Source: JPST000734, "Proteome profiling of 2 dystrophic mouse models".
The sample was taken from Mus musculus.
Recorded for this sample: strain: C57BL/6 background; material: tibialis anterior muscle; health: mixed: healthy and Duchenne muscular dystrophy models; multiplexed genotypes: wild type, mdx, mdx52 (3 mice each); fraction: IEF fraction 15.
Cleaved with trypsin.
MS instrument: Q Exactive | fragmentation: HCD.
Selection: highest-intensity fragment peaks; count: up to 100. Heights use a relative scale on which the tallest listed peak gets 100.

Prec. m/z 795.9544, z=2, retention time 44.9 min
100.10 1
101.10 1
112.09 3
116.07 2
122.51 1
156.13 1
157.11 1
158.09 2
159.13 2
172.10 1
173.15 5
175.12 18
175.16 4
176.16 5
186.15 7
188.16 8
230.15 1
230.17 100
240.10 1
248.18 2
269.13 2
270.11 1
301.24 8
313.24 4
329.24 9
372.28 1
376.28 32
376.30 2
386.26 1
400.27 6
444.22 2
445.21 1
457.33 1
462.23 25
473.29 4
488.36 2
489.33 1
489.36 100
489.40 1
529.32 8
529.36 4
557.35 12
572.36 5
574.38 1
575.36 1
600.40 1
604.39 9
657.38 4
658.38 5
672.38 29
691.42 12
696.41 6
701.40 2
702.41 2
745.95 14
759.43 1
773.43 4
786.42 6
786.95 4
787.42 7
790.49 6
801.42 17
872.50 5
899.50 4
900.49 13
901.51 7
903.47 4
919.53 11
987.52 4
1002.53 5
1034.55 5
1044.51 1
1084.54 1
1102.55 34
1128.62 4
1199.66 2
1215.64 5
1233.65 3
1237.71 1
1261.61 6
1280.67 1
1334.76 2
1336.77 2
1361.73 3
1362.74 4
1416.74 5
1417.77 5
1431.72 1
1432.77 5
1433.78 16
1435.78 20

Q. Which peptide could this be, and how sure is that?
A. (+229.16)-VK(+100.02)DEVSDLK(+229.16)
Probability correct: 0.90

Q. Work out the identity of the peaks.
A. 376.28 is y1 +K(+229.16), 489.36 is y2 +L, 604.39 is y3 +D, 691.42 is y4 +S, 790.49 is y5 +V, 919.53 is y6 +E, 1034.55 is y7 +D, 329.24 is b1 +(+229.16)-V, 557.35 is b2 +K(+100.02), 672.38 is b3 +D, 801.42 is b4 +E, 900.49 is b5 +V, 987.52 is b6 +S, 1102.55 is b7 +D, 1215.64 is b8 +L, 1084.54 is b7-H2O, 301.24 is a1, 529.36 is a2, 773.43 is a4, 872.50 is a5, 786.95 is precursor-H2O^2+, 230.17 is tag ion

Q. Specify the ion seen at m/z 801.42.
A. m/z 801.42 is identified as b4, representing the first 4 residues (VKDE), charge 1+.

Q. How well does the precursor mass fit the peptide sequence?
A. Since the calculated m/z is 795.9532, the error works out to +1.5 ppm.

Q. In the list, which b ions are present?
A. b1, b2, b3, b4, b5, b6, b7 and b8.